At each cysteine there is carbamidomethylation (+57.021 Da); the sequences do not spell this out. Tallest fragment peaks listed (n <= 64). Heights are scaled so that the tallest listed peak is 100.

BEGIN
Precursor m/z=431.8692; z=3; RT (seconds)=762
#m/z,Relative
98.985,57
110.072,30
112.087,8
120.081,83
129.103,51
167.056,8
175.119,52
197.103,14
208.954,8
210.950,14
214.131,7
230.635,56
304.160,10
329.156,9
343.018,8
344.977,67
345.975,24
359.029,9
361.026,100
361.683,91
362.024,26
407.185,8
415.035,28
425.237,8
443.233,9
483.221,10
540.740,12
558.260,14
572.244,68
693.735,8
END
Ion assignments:
- 361.683: y5^2
- 120.081: imm(F)
- 572.244: b5
- 230.635: y3^2
- 175.119: y1
- 558.260: y4-NH3
- 197.103: b2-NH3
- 540.740: y8^2
- 304.160: y2
- 483.221: y7^2
- 443.233: y3-NH3
- 329.156: b3
- 112.087: imm(R-NH3)
- 214.131: b2
Candidates, best first: {"GRDQDFDRER": "99%"}
Elemental formula: C51H80N20O20
Theoretical neutral mass: 1292.5858 Da
Bond coverage: 6 of 9
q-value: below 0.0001
Protein: RRM domain-containing protein (DPMN_064743, A0A9D4CCS4)
Location: 227-236
Species: Dreissena polymorpha
Precursor neutral mass: 1292.586 Da
Order not shown by the fragments: G1-R2, Q4-D5, F6-D7

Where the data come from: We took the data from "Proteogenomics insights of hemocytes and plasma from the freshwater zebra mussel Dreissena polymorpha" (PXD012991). The sample analysed here came from Dreissena polymorpha. The digestion used trypsin. Data acquired on Q Exactive.